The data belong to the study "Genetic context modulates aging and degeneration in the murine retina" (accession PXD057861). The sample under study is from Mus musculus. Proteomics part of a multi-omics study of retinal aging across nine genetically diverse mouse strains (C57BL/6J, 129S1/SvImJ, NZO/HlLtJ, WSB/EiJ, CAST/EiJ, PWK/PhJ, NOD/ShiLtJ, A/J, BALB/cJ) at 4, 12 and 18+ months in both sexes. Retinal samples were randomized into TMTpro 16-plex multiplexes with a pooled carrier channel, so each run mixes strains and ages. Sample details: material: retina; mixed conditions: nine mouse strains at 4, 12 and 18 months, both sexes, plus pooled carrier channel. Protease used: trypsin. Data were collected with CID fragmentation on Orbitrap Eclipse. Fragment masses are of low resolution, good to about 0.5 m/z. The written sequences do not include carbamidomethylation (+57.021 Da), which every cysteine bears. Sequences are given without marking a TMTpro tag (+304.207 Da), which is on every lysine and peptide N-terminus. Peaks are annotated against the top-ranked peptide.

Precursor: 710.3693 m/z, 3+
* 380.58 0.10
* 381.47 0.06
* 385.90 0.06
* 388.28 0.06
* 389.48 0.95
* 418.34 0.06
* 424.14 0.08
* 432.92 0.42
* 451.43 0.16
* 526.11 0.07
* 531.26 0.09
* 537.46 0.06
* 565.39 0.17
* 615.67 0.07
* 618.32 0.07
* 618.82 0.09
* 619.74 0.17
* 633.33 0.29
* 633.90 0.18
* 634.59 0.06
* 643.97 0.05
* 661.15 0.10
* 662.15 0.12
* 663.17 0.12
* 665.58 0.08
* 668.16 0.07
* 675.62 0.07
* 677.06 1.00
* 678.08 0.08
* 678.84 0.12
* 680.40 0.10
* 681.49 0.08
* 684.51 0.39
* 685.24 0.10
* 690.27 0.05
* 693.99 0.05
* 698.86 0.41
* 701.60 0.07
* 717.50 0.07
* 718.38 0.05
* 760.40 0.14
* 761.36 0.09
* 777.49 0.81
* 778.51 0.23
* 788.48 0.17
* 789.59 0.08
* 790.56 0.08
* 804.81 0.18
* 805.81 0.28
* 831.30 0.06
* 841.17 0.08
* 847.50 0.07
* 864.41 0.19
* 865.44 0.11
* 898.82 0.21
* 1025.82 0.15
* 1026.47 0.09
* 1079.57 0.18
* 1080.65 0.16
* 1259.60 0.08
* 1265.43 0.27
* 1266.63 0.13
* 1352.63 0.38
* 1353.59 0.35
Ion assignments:
  451.43 y1
  565.39 y2
  680.40 y3
  777.49 y4
  389.48 y4 2+
  864.41 y5
  432.92 y5 2+
  526.11 y6 2+
  418.34 b1
  717.50 b3
  1079.57 b6
  633.33 b7 2+
  1352.63 b8
  677.06 b8 2+
  760.40 y4-NH3
  531.26 b2 or b6-H2O 2+
  778.51 y4 isotope
  865.44 y5 isotope
  1353.59 b8 isotope
Interpretation: IIWSCDWSPDNK, very high
Elemental formula: C84[13C]14H147N19[15N]4O27S | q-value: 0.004 | Organism: Mus musculus | Neutral mass: 2128.086 Da | Stretches of unproven order: I2-W3, S4-D6